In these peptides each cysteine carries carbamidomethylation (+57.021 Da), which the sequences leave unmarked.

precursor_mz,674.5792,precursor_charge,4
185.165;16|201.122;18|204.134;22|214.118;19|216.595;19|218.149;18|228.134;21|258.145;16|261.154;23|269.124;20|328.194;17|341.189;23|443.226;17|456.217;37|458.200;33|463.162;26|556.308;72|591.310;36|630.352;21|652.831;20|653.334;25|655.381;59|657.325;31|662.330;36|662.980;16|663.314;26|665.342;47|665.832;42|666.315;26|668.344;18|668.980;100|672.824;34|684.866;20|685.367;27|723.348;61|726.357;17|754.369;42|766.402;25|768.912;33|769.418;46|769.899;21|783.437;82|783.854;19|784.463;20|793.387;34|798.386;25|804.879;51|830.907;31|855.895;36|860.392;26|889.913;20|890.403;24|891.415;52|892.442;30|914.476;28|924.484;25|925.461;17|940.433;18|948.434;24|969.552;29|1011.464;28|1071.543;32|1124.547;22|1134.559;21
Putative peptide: KENALVQMADGSQAQLAM[Oxidation]SHLN[Deamidated]GHK [0.95]
Modifications: oxidation on M18 and deamidation on N22; Elemental formula: C111H183N35O39S2; Precursor error: +0.9 ppm; Intensity explained: 36%; Cleavages seen: 16 of 24; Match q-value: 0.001; From protein: Polypyrimidine tract-binding protein 1 (Ptbp1, P17225); Protein's organism: Mus musculus; Neutral mass: 2694.288 Da
Identified fragments:
* 341.189 = y3
* 456.217 = y4
* 793.387 = y7
* 940.433 = y8
* 1011.464 = y9
* 1124.547 = y10
* 662.330 = y12++
* 726.357 = y13++
* 798.386 = y15++
* 855.895 = y16++
* 891.415 = y17++
* 258.145 = b2
* 443.226 = b4
* 556.308 = b5
* 655.381 = b6
* 328.194 = b6++
* 783.437 = b7
* 914.476 = b8
* 653.334 = y12-H2O++
* 948.434 = y18-NH3++
* 766.402 = b7-NH3

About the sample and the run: organism=Mus musculus. Sample details: strain: C57BL/6; material: jejunum enterocytes. The protease here was trypsin. Fragmentation type: HCD.